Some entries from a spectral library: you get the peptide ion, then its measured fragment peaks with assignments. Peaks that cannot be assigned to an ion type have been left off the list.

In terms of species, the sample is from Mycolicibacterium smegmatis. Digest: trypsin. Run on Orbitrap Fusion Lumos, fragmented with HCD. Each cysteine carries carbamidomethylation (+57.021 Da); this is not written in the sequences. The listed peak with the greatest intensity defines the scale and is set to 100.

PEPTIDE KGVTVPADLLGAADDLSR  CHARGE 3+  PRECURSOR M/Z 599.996
175.118 (3) "y1"
262.150 (4) "y2"
284.123 (7) "int PAD"
358.208 (3) "y3-17"
375.234 (10) "y3"
384.716 (6) "b8^2+"
397.207 (3) "int PADL"
441.257 (8) "b9^2+"
459.236 (4) "y9^2+"
467.295 (4) "b5-18"
485.307 (14) "b5"
490.260 (13) "y4"
517.305 (3) "b11-18^2+"
526.307 (5) "b11^2+"
605.286 (21) "y5"
676.323 (33) "y6"
747.358 (17) "y7"
768.422 (51) "b8"
804.381 (100) "y8"
863.497 (5) "b9-18"
881.504 (70) "b9"
917.462 (12) "y9"
994.581 (4) "b10"
1051.607 (4) "b11"
Assignment confidence: 0.99